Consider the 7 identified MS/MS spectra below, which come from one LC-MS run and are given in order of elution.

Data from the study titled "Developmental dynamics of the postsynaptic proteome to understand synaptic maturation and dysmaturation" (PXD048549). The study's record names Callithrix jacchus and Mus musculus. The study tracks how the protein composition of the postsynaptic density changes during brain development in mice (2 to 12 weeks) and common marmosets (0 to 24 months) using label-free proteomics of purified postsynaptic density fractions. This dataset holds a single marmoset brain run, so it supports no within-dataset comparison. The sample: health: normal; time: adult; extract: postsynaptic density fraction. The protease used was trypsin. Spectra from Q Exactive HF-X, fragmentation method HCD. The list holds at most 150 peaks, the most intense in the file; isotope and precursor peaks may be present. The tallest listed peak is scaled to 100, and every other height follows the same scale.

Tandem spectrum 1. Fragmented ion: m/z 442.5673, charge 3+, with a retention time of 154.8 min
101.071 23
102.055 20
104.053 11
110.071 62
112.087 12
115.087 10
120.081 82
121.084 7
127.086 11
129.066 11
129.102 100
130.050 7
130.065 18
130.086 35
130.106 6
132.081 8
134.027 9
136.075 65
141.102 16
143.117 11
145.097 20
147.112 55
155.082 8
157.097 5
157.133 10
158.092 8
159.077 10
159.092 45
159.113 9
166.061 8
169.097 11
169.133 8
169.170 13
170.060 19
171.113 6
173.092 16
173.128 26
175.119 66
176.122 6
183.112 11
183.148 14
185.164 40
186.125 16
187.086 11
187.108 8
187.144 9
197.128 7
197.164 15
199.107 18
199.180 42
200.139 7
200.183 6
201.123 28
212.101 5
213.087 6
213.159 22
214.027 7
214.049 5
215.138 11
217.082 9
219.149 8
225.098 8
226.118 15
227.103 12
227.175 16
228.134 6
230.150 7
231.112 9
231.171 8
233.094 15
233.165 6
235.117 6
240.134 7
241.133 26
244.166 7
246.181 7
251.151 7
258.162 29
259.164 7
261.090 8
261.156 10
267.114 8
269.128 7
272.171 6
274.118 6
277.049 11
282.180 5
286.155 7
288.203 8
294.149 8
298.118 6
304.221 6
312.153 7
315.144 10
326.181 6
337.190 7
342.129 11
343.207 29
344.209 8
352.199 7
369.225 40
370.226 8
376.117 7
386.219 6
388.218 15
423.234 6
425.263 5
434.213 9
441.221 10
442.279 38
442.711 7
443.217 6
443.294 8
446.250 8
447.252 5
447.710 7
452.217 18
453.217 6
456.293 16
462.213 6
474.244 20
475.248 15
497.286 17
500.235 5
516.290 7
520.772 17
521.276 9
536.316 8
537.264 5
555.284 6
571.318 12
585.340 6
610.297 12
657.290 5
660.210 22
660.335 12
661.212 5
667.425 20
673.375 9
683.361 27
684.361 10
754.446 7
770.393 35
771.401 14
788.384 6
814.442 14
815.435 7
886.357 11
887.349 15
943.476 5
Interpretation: WVPEDKDIPAR (fairly high, 90%)
Modifications: none
Molecular formula: C60H92N16O18
Matched intensity: 15%
Bond coverage: 7 of 10
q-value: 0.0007
Specificity: one end was not made by the enzyme
Annotation:
175.119  y1
343.207  y3
456.293  y4
571.318  y5
814.442  y7
943.476  y8
520.772  y9++
286.155  b2
158.092  y1-NH3
326.181  y3-NH3
258.162  a2
102.055  imm E
112.087  imm R-NH3
159.092  imm W
176.122  y1 13C
259.164  a2 13C
344.209  y3 13C
521.276  y9++ 13C

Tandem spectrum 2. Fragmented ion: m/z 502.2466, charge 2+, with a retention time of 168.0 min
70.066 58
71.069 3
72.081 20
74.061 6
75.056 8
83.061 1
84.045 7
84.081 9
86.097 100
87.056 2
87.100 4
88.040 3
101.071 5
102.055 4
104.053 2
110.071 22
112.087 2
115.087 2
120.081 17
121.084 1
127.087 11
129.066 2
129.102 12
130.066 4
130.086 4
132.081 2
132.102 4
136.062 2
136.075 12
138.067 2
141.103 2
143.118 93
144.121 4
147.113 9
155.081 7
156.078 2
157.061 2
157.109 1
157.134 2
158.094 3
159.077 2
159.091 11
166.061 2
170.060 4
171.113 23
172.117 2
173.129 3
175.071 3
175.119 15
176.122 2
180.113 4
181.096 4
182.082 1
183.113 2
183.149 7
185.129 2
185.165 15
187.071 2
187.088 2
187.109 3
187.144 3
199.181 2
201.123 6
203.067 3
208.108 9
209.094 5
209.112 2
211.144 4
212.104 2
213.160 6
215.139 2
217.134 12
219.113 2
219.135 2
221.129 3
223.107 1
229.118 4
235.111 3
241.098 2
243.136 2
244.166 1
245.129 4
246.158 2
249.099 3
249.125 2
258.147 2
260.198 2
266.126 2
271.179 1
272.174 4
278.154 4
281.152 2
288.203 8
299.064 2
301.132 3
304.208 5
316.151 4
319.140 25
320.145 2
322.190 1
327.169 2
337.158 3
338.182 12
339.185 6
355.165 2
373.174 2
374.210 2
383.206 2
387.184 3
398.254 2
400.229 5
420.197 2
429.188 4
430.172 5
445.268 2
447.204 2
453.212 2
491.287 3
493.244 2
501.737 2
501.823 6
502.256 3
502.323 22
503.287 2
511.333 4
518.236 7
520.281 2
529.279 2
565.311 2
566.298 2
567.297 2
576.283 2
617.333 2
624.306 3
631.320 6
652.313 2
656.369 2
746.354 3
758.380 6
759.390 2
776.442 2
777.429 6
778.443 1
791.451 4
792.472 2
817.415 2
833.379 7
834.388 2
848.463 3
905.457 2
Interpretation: GISDLAQHY (fairly high, 85%); alternatively none of these (very low, 15%)
Modifications: none
Molecular formula: C44H66N12O15
Matched intensity: 39%
Bond coverage: 7 of 8
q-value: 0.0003
Specificity: one end was not made by the enzyme
Annotation:
182.082  y1
319.140  y2
447.204  y3
518.236  y4
631.320  y5
746.354  y6
833.379  y7
171.113  b2
258.147  b3
373.174  b4
301.132  y2-H2O
429.188  y3-H2O
430.172  y3-NH3
355.165  b4-H2O
143.118  a2
493.244  precursor-H2O++
316.151  internal ISD
84.045  imm Q-NH3
86.097  imm L/I
88.040  imm D
101.071  imm Q
110.071  imm H
136.075  imm Y
87.100  imm L/I 13C
144.121  a2 13C
172.117  b2 13C
320.145  y2 13C
834.388  y7 13C

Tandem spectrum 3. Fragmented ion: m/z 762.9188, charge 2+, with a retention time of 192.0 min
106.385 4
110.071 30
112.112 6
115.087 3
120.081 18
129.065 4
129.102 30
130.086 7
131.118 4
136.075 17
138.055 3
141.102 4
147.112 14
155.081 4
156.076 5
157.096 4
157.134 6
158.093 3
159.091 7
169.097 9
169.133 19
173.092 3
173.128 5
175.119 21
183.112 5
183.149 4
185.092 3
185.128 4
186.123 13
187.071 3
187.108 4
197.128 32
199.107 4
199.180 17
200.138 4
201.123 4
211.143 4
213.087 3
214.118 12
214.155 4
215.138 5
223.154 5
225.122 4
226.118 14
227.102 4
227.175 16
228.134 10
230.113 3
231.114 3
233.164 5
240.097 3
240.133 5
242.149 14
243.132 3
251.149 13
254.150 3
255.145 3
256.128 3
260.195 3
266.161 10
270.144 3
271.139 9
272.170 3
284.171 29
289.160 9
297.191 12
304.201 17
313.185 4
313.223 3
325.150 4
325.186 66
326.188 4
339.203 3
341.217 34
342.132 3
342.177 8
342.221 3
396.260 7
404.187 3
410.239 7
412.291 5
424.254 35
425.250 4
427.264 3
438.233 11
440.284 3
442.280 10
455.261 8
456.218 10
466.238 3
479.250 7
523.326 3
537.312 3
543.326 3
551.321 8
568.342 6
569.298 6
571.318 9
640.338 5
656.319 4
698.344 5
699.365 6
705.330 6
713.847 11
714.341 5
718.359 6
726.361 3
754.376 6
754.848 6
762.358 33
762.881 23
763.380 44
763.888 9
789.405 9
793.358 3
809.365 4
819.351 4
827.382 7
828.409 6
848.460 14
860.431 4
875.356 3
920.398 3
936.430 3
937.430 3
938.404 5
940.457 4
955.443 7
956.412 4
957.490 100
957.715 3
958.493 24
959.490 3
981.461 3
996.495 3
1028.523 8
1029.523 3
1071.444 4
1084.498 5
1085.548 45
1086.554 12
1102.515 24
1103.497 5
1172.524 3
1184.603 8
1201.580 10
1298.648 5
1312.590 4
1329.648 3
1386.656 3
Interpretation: ILNVGAPAAGMNAAVR (high, 99%)
Modifications: none
Molecular formula: C65H113N21O19S
Matched intensity: 35%
Bond coverage: 9 of 15
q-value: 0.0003
Specificity: one end was not made by the enzyme
Annotation:
175.119  y1
718.359  y7
789.405  y8
860.431  y9
957.490  y10
479.250  y10++
1028.523  y11
1085.548  y12
1184.603  y13
1298.648  y14
227.175  b2
341.217  b3
440.284  b4
568.342  b6
158.093  y1-NH3
940.457  y10-NH3
551.321  b6-NH3
199.180  a2
313.223  a3
412.291  a4
226.118  internal GAP
228.134  internal VGA
240.133  internal APA
242.149  internal AAV
271.139  internal NVG
325.186  internal VGAP
342.177  internal NVGA
326.188  internal VGAP 13C
342.221  b3 13C
958.493  y10 13C
959.490  y10 13C2
1029.523  y11 13C
1086.554  y12 13C

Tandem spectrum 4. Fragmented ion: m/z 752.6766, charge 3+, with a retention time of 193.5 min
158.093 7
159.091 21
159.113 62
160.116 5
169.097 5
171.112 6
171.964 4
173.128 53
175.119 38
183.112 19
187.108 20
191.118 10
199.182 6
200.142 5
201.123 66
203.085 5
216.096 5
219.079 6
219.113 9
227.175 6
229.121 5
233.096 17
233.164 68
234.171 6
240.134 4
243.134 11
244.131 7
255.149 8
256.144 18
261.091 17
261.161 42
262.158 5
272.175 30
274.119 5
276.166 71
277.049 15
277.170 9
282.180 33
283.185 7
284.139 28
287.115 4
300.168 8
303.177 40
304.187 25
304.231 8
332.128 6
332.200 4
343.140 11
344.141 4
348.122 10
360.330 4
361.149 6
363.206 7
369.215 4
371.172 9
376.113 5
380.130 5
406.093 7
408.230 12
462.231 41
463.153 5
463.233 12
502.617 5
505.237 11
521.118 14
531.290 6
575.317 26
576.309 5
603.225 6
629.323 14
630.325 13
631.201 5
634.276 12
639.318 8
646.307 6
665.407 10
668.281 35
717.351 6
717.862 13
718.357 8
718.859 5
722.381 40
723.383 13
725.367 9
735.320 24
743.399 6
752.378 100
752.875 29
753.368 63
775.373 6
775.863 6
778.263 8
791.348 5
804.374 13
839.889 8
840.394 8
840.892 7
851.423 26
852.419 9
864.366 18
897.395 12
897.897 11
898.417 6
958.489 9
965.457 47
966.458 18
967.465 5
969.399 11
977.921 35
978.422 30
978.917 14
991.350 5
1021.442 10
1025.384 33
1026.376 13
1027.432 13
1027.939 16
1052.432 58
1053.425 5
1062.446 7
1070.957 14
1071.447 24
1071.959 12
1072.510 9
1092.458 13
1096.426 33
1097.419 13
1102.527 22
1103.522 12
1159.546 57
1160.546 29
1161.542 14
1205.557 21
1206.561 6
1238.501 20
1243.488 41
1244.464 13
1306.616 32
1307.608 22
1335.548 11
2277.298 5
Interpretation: ISVC(cm)DEDKFGHNEFIGETR with an M+2 precursor (high, 99%)
Modifications: carboxymethylation on C4
Molecular formula: C96H144N26O35S
Matched intensity: 40%
Bond coverage: 17 of 18
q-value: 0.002
Annotation:
175.119  y1
276.166  y2
462.231  y4
575.317  y5
722.381  y6
851.423  y7
965.457  y8
1102.527  y9
1159.546  y10
1306.616  y11
717.862  y12++
775.373  y13++
839.889  y14++
897.395  y15++
977.921  y16++
1070.957  y18++
201.123  b2
158.093  y1-NH3
969.399  y16-NH3++
1062.446  y18-NH3++
183.112  b2-H2O
282.180  b3-H2O
173.128  a2
348.122  internal SVC(cm)
406.093  internal C(cm)DE
521.118  internal C(cm)DED
277.170  y2 13C
283.185  b3-H2O 13C
463.233  y4 13C
718.357  y12++ 13C
718.859  y12++ 13C2
723.383  y6 13C
840.394  y14++ 13C
840.892  y14++ 13C2
852.419  y7 13C
897.897  y15++ 13C
966.458  y8 13C
967.465  y8 13C2
978.422  y16++ 13C
978.917  y16++ 13C2
1103.522  y9 13C
1160.546  y10 13C
1161.542  y10 13C2
1307.608  y11 13C

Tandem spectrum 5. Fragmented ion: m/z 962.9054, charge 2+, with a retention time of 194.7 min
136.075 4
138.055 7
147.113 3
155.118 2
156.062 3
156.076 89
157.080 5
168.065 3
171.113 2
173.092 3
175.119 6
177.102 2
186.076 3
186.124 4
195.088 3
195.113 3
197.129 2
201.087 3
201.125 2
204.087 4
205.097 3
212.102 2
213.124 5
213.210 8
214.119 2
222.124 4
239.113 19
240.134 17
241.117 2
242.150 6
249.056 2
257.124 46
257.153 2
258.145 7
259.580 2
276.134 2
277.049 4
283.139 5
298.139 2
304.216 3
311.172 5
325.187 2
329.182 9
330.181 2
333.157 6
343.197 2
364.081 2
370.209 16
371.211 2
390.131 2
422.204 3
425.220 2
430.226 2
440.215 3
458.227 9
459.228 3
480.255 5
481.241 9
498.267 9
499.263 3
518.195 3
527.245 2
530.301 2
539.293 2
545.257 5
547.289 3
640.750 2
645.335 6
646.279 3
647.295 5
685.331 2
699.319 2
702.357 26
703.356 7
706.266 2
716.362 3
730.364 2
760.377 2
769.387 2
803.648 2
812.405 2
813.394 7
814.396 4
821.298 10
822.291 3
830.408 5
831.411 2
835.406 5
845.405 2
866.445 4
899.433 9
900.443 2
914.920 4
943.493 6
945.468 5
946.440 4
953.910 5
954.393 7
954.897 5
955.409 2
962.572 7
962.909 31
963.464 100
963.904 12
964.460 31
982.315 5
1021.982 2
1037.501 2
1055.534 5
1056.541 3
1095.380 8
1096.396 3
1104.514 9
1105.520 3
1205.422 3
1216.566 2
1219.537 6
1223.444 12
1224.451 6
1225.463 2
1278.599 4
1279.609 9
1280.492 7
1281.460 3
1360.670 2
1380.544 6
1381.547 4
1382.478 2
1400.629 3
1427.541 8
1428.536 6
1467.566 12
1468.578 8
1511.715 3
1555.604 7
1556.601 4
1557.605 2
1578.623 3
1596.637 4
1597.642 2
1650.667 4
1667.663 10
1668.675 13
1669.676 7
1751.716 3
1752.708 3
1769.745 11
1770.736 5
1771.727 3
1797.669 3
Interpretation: KEAESC(cm)DC(cm)LQGFQLTH (high, 99%)
Modifications: carboxymethylation on C6 and carboxymethylation on C8
Molecular formula: C79H121N21O31S2
Matched intensity: 60%
Bond coverage: 14 of 15
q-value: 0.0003
Specificity: one end was not made by the enzyme
Annotation:
156.076  y1
257.124  y2
370.209  y3
498.267  y4
645.335  y5
702.357  y6
830.408  y7
943.493  y8
1104.514  y9
1219.537  y10
1380.544  y11
1596.637  y13
1667.663  y14
258.145  b2
329.182  b3
458.227  b4
545.257  b5
706.266  b6
821.298  b7
982.315  b8
1223.444  b10
1280.492  b11
640.750  b11++
1427.541  b12
1555.604  b13
1668.675  b14
1769.745  b15
239.113  y2-H2O
480.255  y4-H2O
481.241  y4-NH3
685.331  y6-NH3
812.405  y7-H2O
813.394  y7-NH3
1578.623  y13-H2O
240.134  b2-H2O
241.117  b2-NH3
311.172  b3-H2O
440.215  b4-H2O
527.245  b5-H2O
1650.667  b14-H2O
1751.716  b15-H2O
430.226  a4
953.910  precursor-H2O++
954.393  precursor-NH3++
962.909  precursor++
173.092  internal EA-CO
177.102  internal GF-CO
201.087  internal EA
205.097  internal GF
242.150  internal LQ
249.056  internal SC(cm)
276.134  internal FQ
277.049  internal C(cm)D
325.187  internal QLT-H2O
333.157  internal QGF
343.197  internal QLT
364.081  internal SC(cm)D
390.131  internal DC(cm)L
157.080  y1 13C
371.211  y3 13C
459.228  b4 13C
703.356  y6 13C
814.396  y7-NH3 13C
831.411  y7 13C
954.897  precursor-NH3++ 13C
1105.520  y9 13C
1224.451  b10 13C
1225.463  b10 13C2
1381.547  y11 13C
1428.536  b12 13C
1556.601  b13 13C
1557.605  b13 13C2
1597.642  y13 13C
1669.676  b14 13C
1752.708  b15-H2O 13C
1770.736  b15 13C
1771.727  b15 13C2

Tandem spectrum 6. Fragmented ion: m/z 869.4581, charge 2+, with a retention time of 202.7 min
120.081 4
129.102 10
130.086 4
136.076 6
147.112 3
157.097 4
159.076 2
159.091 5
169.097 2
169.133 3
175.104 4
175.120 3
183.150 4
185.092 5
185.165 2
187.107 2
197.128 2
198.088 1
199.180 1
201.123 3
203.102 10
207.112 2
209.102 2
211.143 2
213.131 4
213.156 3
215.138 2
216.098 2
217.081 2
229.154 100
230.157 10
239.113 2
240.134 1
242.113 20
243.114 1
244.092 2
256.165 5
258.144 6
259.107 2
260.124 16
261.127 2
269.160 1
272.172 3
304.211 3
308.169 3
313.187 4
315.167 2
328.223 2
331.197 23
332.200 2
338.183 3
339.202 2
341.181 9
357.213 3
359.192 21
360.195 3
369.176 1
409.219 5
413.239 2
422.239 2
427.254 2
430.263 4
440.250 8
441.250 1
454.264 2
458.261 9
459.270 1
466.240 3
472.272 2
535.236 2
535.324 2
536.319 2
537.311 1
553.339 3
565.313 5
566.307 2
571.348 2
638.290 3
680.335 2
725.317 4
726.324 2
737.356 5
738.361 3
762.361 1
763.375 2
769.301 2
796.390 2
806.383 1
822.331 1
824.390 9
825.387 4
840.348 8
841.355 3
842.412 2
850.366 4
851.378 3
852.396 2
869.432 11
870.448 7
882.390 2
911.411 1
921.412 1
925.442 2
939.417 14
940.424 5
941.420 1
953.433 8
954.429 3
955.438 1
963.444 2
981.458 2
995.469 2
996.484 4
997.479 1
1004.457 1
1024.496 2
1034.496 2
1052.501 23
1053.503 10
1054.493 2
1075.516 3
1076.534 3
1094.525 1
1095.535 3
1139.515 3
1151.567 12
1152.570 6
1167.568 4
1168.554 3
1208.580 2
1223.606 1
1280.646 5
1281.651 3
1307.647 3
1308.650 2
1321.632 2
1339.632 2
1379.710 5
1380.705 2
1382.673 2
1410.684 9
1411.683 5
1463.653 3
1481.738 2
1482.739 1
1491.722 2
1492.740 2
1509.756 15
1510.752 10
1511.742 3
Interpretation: TTGVVLDSGDGVTHAVPI (high, 99%)
Modifications: none
Molecular formula: C75H124N20O27
Matched intensity: 53%
Bond coverage: 8 of 17
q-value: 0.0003
Specificity: one end was not made by the enzyme
Annotation:
229.154  y2
328.223  y3
536.319  y5
1167.568  y12
1280.646  y13
1379.710  y14
203.102  b2
260.124  b3
359.192  b4
458.261  b5
571.348  b6
1410.684  b15
1509.756  b16
211.143  y2-H2O
185.092  b2-H2O
242.113  b3-H2O
341.181  b4-H2O
440.250  b5-H2O
553.339  b6-H2O
1321.632  b14-H2O
331.197  a4
430.263  a5
129.102  internal GV-CO
157.097  internal GV
159.076  internal TG
169.133  internal VP-CO
197.128  internal VP
201.123  internal VT
209.102  internal HA
239.113  internal TH
240.134  internal TGV-H2O
256.165  internal GVV
258.144  internal TGV
308.169  internal HAV
338.183  internal VTH
357.213  internal TGVV
409.219  internal VTHA
427.254  internal VVLD
230.157  y2 13C
243.114  b3-H2O 13C
261.127  b3 13C
332.200  a4 13C
360.195  b4 13C
441.250  b5-H2O 13C
1281.651  y13 13C
1380.705  y14 13C
1411.683  b15 13C
1510.752  b16 13C

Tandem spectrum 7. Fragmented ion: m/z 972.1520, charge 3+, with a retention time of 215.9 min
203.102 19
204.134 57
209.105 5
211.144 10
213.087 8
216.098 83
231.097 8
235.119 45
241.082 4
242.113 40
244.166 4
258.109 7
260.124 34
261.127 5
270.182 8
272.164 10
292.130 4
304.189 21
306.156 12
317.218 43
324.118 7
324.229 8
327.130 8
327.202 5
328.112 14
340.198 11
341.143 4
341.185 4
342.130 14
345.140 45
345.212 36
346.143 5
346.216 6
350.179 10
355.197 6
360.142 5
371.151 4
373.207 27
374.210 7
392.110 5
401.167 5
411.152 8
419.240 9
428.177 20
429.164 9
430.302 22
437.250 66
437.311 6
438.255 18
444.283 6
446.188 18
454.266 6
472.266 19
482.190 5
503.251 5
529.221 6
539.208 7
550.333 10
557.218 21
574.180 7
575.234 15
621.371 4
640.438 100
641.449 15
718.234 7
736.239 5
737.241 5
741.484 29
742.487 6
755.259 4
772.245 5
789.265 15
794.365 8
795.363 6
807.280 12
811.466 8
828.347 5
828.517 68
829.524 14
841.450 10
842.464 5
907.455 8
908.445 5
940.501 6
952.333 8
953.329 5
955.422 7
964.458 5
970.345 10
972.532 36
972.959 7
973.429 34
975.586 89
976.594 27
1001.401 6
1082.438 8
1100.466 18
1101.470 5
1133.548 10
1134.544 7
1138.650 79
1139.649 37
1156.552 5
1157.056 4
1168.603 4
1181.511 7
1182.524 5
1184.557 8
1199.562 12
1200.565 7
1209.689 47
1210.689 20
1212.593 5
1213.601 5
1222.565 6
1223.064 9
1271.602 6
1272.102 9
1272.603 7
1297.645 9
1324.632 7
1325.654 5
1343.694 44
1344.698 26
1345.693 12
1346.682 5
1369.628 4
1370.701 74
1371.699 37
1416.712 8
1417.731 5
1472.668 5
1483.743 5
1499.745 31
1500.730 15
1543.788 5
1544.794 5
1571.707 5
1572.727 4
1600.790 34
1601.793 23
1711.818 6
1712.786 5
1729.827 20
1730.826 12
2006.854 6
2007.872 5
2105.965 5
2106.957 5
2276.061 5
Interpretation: TTGIVMDSGDGVTHTVPIYEGYALPHAI (fairly high, 90%)
Modifications: none
Molecular formula: C130H200N32O42S
Matched intensity: 21%
Bond coverage: 14 of 27
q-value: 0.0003
Specificity: one end was not made by the enzyme
Annotation:
340.198  y3
437.250  y4
550.333  y5
621.371  y6
841.450  y8
1133.548  y10
1343.694  y12
1543.788  y14
1156.552  y22++
1271.602  y24++
203.102  b2
260.124  b3
373.207  b4
472.266  b5
1472.668  b15
1571.707  b16
419.240  y4-H2O
242.113  b3-H2O
355.197  b4-H2O
454.266  b5-H2O
2276.061  b22-H2O
345.212  a4
444.283  a5
261.127  b3 13C
346.216  a4 13C
374.210  b4 13C
438.255  y4 13C
1134.544  y10 13C
1157.056  y22++ 13C
1272.102  y24++ 13C
1272.603  y24++ 13C2
1344.698  y12 13C
1345.693  y12 13C2
1544.794  y14 13C